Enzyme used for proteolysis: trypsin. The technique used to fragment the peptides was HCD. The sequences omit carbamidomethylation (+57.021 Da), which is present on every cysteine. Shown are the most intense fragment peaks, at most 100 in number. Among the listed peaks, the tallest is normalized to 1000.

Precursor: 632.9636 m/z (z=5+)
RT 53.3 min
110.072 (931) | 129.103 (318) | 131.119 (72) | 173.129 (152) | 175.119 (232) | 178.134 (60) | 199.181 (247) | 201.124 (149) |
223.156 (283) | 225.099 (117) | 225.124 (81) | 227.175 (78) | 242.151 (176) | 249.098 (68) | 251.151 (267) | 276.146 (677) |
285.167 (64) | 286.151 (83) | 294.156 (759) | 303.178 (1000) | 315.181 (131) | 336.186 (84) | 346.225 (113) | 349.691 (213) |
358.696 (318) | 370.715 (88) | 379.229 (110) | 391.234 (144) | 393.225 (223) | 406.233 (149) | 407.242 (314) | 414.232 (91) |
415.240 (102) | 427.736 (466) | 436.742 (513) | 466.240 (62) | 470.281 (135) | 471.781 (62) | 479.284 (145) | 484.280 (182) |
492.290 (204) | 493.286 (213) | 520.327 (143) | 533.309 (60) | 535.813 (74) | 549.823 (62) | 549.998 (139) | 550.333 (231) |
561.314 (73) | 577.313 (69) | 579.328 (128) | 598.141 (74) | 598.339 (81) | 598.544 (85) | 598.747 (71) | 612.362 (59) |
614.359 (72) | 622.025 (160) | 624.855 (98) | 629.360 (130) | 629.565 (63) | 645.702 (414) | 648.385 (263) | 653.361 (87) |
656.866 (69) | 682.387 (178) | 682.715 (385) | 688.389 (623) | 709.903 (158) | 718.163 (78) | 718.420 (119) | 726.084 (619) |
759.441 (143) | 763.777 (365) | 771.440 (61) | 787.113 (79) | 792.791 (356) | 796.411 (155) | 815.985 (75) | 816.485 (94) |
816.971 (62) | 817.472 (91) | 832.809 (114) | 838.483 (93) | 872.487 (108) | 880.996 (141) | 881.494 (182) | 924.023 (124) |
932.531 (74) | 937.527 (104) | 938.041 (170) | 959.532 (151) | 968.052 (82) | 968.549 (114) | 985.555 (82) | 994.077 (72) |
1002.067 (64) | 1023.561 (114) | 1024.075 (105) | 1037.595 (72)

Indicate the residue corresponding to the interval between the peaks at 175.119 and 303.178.
Observed difference: 128.059. Matching residue: glutamine (Q). Residue mass: 128.059.

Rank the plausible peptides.
GVHILQHSLIQASELVLTRLRHQVEQR
Chance of being right: 0.99

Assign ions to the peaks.
y2 (303.178), imm H (110.072), b3 (294.156), b3-H2O (276.146), y17^3+ (688.389), y18^3+ (726.084), b8^2+ (436.742), b8-H2O^2+ (427.736), y16^3+ (645.702), y19^3+ (763.777), y20^3+ (792.791), a2 (129.103), b4 (407.242), int HI-CO (223.156), int HI (251.151), b6 (648.385), int IL-CO (199.181), y1 (175.119), y13^3+ isotope (550.333), b7^2+ (393.225), b9^2+ (493.286), b9-H2O^2+ (484.280), int LQ (242.151), y15^3+ (622.025), y11-NH3^2+ (709.903), y6 (796.411), int SL-CO (173.129), y16-NH3^2+ (959.532), int SL (201.124), y11^3+ (479.284), y12-NH3^2+ (759.441), b5 (520.327), y13^3+ (549.998), precursor-H2O^5+ (629.360), y15-NH3^2+ (924.023), y11^2+ (718.420), int HS (225.099), y17-NH3^2+ (1023.561), y16^2+ isotope (968.549), b8 (872.487), y13-NH3^2+ isotope (816.485), y21^3+ (838.483), y10-NH3^2+ (653.361), y2-NH3 (286.151), y16^2+ (968.052), b9 (985.555), int IL (227.175), y13-NH3^2+ (815.985), y15^2+ (932.531), y2-H2O (285.167), precursor-NH3^5+ (629.565), b10^2+ (549.823), int LQHS (466.240)

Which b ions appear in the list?
b3, b4, b5, b6, b7, b8, b9 and b10.

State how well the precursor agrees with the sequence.
Computed m/z 632.9621, giving +2.4 ppm error.

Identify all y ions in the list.
y1, y2, y6, y11, y13, y15, y16, y17, y18, y19, y20 and y21.